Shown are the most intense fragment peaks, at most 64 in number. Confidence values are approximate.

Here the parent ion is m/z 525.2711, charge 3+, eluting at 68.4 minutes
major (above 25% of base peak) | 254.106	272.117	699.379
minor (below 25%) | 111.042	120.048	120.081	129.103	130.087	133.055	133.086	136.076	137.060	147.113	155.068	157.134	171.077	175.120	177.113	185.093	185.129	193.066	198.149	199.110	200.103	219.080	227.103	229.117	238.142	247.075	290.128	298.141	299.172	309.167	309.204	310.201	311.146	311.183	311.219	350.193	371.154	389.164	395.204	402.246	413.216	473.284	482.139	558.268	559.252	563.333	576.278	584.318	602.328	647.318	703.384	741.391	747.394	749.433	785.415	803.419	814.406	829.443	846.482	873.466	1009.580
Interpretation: QAVNYAIDPEALNR, 0.99
Modifications: none; Chemical formula: C68H108N20O23; Precursor mass error: +1.2 ppm; Cleavages seen: 11 of 13; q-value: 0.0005; Protein match: Extracellular solute-binding protein, family protein 5, putative (MSMEG_0643, A0QQ65); Protein positions: 327-340; Species: Mycolicibacterium smegmatis; Neutral mass: 1572.791 Da
Peak identities: 175.120 = y1+, 402.246 = y3+, 473.284 = y4+, 602.328 = y5+, 699.379 = y6+, 350.193 = y6++, 814.406 = y7+, 200.103 = b2+, 299.172 = b3+, 413.216 = b4+, 576.278 = b5+, 647.318 = b6+, 584.318 = y5-H2O+, 395.204 = b4-H2O+, 558.268 = b5-H2O+, 559.252 = b5-NH3+, 298.141 = int(PEA), 136.076 = imm(Y)

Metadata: The sample originates from Mycolicibacterium smegmatis MC2 155. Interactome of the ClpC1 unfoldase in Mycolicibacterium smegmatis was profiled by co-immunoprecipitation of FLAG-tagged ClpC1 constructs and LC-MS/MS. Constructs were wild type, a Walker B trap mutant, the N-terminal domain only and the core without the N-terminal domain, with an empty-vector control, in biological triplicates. Experimental condition: strain: MC2155; treatment: anti-FLAG co-immunoprecipitation. Digestion was done with trypsin. What were the spectra measured on? Q Exactive.